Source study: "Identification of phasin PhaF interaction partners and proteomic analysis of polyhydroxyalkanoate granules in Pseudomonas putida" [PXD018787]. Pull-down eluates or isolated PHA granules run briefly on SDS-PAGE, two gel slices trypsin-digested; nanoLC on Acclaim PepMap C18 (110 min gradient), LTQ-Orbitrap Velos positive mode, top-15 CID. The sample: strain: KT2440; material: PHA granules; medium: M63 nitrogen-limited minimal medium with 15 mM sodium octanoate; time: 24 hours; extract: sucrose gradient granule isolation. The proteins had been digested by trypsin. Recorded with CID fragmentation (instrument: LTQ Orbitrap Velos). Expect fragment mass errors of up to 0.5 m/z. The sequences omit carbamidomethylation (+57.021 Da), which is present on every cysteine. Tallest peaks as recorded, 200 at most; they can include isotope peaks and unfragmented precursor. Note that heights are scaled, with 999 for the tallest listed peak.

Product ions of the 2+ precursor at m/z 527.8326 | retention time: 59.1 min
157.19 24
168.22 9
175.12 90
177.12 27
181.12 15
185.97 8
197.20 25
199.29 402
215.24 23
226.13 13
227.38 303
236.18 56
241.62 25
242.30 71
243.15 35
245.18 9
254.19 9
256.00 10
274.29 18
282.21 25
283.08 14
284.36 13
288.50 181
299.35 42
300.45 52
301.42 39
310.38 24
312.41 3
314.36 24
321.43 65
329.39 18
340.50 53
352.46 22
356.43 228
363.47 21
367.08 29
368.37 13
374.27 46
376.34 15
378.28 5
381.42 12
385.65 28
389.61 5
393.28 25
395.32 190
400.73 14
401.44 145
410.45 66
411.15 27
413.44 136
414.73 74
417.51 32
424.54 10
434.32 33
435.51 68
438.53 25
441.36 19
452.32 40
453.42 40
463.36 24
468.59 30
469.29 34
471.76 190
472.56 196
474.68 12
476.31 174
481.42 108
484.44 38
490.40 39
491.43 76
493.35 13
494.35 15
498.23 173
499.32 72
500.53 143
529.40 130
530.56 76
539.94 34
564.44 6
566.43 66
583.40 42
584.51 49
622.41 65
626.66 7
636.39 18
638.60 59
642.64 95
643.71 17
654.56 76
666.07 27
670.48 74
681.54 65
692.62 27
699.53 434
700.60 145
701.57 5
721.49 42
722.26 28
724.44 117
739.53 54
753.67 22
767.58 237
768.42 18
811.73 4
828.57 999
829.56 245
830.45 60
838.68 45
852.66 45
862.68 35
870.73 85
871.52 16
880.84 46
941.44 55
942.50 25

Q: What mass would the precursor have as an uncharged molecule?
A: Neutral mass: 1053.651 Da; formula: (m/z − 1.00728) × 2.

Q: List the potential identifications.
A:
  LLEGLGALIR (confidence 98%)

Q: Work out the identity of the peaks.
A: 175.12 [y1], 288.50 [y2], 401.44 [y3], 472.56 [y4], 642.64 [y6], 699.53 [y7], 828.57 [y8], 471.76 [y9^2], 227.38 [b2], 356.43 [b3], 413.44 [b4], 583.40 [b6], 654.56 [b7], 767.58 [b8], 880.84 [b9], 395.32 [b4-H2O], 862.68 [b9-H2O], 199.29 [a2], 643.71 [y6 isotope], 700.60 [y7 isotope], 768.42 [b8 isotope], 829.56 [y8 isotope]